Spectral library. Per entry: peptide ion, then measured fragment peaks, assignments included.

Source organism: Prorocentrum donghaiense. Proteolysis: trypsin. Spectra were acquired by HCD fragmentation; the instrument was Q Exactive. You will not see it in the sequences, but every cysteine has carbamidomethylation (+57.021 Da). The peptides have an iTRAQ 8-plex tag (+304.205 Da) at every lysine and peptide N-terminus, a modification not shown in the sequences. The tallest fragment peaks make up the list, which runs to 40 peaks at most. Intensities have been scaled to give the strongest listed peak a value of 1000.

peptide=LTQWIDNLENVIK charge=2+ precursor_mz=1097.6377
1) 141.0933 (251)
2) 141.1027 (143)
3) 143.0999 (322)
4) 145.0999 (263)
5) 145.1102 (260)
6) 147.1090 (307)
7) 149.1163 (128)
8) 159.0926 (89) (W immonium)
9) 161.1106 (138)
10) 163.0980 (119)
11) 175.1192 (114)
12) 201.1834 (740)
13) 203.1838 (361)
14) 205.1905 (172)
15) 219.1940 (472)
16) 221.1940 (179)
17) 223.2008 (117)
18) 259.0936 (173)
19) 261.1000 (75)
20) 304.2256 (67)
21) 305.2101 (370) (cleaved tag)
22) 343.1615 (72) (internal-IDN)
23) 390.2991 (164) (a1)
24) 404.2798 (73)
25) 418.2943 (988) (b1)
26) 451.3162 (1000) (y1)
27) 501.3299 (174) (b2-H2O)
28) 519.3434 (231) (b2)
29) 543.2574 (71) (internal-QWID)
30) 564.4002 (339) (y2)
31) 644.8553 (98)
32) 647.3995 (419) (b3)
33) 777.5139 (129) (y4)
34) 805.4855 (186) (a4)
35) 833.4847 (337) (b4)
36) 946.5605 (166) (b5)
37) 1061.5886 (200) (b6)
38) 1133.6752 (68) (y7)
39) 1175.6298 (123) (b7)
40) 1890.0416 (140)
Estimated probability: 0.99

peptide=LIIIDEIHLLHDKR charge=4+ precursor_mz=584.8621
1) 102.0549 (138) (E immonium)
2) 110.0713 (961) (H immonium)
3) 136.0753 (169)
4) 141.0923 (150)
5) 143.0993 (186)
6) 145.0996 (185)
7) 145.1093 (153)
8) 147.1085 (208)
9) 159.0911 (159)
10) 163.0971 (123)
11) 166.1012 (131)
12) 175.1183 (268) (y1)
13) 199.1803 (119)
14) 201.1826 (513)
15) 203.1827 (185)
16) 219.1929 (455)
17) 221.1933 (178)
18) 223.1551 (124) (internal-IH-CO)
19) 251.1494 (166) (internal-IH)
20) 259.0924 (138)
21) 304.2097 (366) (y2++)
22) 305.2087 (351) (cleaved tag)
23) 344.2198 (142)
24) 388.2439 (187)
25) 406.2553 (357)
26) 418.2926 (1000) (b1)
27) 451.3135 (626)
28) 486.7952 (155) (y5++)
29) 522.3509 (558)
30) 531.3765 (741) (b2)
31) 532.3870 (128)
32) 543.3378 (182) (y6++)
33) 607.4150 (278) (y2)
34) 611.8674 (218) (y7++)
35) 616.3922 (138)
36) 644.4607 (266) (b3)
37) 687.4279 (471)
38) 790.4412 (132) (y10++)
39) 800.5116 (267)
40) 972.5845 (135) (y5)
Estimated probability: 0.99

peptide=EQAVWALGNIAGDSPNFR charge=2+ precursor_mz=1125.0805
1) 141.0929 (98)
2) 141.1023 (68)
3) 143.1012 (94)
4) 145.1001 (72)
5) 145.1091 (83)
6) 147.1083 (121)
7) 161.1098 (68)
8) 175.1189 (260) (y1)
9) 201.1830 (283)
10) 203.1835 (110)
11) 219.1941 (127)
12) 276.1934 (126)
13) 305.2090 (143)
14) 376.2445 (79)
15) 418.2924 (90)
16) 434.2529 (511) (b1)
17) 516.2554 (91) (y4-NH3)
18) 533.2820 (116) (y4)
19) 534.3192 (66) (a2)
20) 562.3121 (422) (b2)
21) 605.3545 (109) (a3)
22) 620.3142 (1000) (y5)
23) 633.3477 (610) (b3)
24) 704.4229 (89) (a4)
25) 732.4156 (461) (b4)
26) 792.3640 (75) (y7)
27) 890.4981 (74) (a5)
28) 918.4899 (138) (b5)
29) 989.5371 (165) (b6)
30) 1147.5505 (187) (y11)
31) 1148.5396 (90)
32) 1260.6313 (126) (y12)
33) 1331.6866 (177) (y13)
34) 1332.6698 (120)
35) 1517.7428 (193) (y14)
36) 1519.7299 (76)
37) 1816.9062 (78)
38) 1944.9316 (76)
39) 1945.9653 (163)
40) 1946.9338 (79)
Estimated probability: 0.99

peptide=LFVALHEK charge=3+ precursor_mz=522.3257
1) 110.0641 (46)
2) 110.0714 (1000) (H immonium)
3) 131.0896 (133)
4) 136.0757 (173)
5) 141.0926 (95)
6) 141.1023 (47)
7) 143.1008 (122)
8) 145.1000 (96)
9) 145.1096 (48)
10) 147.1085 (137)
11) 153.1086 (47)
12) 163.0974 (99)
13) 163.1102 (80)
14) 165.1181 (42)
15) 201.1824 (335)
16) 203.1830 (143)
17) 205.1893 (79)
18) 219.1935 (257)
19) 221.1936 (127)
20) 259.0931 (110)
21) 261.0989 (100)
22) 270.1442 (53)
23) 305.2099 (203) (cleaved tag)
24) 359.2105 (138) (y3++)
25) 362.2261 (53)
26) 377.1475 (91)
27) 418.2926 (456) (b1)
28) 436.2511 (155)
29) 451.3144 (418) (y1)
30) 468.2711 (49)
31) 537.3674 (50) (a2)
32) 548.3656 (54)
33) 562.3497 (107) (y2-H2O)
34) 565.3602 (337) (b2)
35) 580.3583 (224) (y2)
36) 636.4417 (42)
37) 664.4287 (230) (b3)
38) 717.4113 (135) (y3)
39) 735.4677 (290) (b4)
40) 848.5470 (119) (b5)
Estimated probability: 0.99

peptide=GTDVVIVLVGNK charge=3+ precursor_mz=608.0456
1) 110.0715 (188)
2) 136.0755 (256)
3) 141.0939 (74)
4) 141.1024 (95)
5) 143.0996 (162)
6) 145.0996 (133)
7) 145.1096 (102)
8) 147.1085 (168)
9) 159.0915 (137)
10) 163.0972 (89)
11) 163.1108 (78)
12) 175.1186 (96)
13) 185.1646 (177) (internal-VI-CO)
14) 201.1830 (468)
15) 203.1834 (165)
16) 205.1900 (82)
17) 213.1593 (182) (internal-VI)
18) 219.1932 (368)
19) 221.1940 (186)
20) 259.0924 (104)
21) 305.2077 (174) (cleaved tag)
22) 323.2180 (84)
23) 339.1907 (100)
24) 387.1681 (76)
25) 388.7240 (205)
26) 418.2933 (91)
27) 445.2650 (132) (b2-H2O)
28) 451.3141 (531) (y1)
29) 452.3230 (82)
30) 565.3547 (143) (y2)
31) 578.3049 (396) (b3)
32) 579.2996 (80)
33) 622.3779 (522) (y3)
34) 677.3720 (565) (b4)
35) 721.4449 (224) (y4)
36) 775.4481 (78)
37) 776.4406 (1000) (b5)
38) 834.5374 (85)
39) 889.5243 (538) (b6)
40) 988.5903 (223) (b7)
Estimated probability: 0.99